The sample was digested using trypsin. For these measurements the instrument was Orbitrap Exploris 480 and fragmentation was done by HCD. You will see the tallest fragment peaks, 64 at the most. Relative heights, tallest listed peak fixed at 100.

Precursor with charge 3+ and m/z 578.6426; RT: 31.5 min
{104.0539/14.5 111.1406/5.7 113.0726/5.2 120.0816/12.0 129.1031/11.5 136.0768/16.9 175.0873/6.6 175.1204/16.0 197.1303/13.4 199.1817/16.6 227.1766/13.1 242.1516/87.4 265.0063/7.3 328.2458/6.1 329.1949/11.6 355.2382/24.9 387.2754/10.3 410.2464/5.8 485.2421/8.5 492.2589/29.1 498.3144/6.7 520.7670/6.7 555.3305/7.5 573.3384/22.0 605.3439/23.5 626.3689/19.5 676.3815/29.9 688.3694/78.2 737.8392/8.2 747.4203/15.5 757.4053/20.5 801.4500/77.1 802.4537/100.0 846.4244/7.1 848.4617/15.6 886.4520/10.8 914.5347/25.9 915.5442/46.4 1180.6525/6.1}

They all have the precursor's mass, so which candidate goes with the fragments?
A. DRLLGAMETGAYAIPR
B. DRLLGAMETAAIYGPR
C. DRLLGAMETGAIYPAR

Choice B, DRLLGAMETAAIYGPR.

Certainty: very strong, 99%
Interpreted peaks: 104.0539 (imm. M), 136.0768 (imm. Y), 175.1204 (y(1)+), 329.1949 (y(3)+), 485.2421 (b(9)-H2O++), 492.2589 (y(4)+), 520.7670 (b(10)-H2O++), 555.3305 (b(5)+), 605.3439 (y(5)+), 626.3689 (b(6)+), 676.3815 (y(6)+), 747.4203 (y(7)+), 757.4053 (b(7)+), 848.4617 (y(8)+), 886.4520 (b(8)+)
Likely co-fragmented peptide: GALLIDADLVR (2+), giving 242.1516 (b(3)+), 355.2382 (b(4)+), 387.2754 (y(3)+), 573.3384 (y(5)+), 688.3694 (y(6)+), 801.4500 (y(7)+), 914.5347 (y(8)+)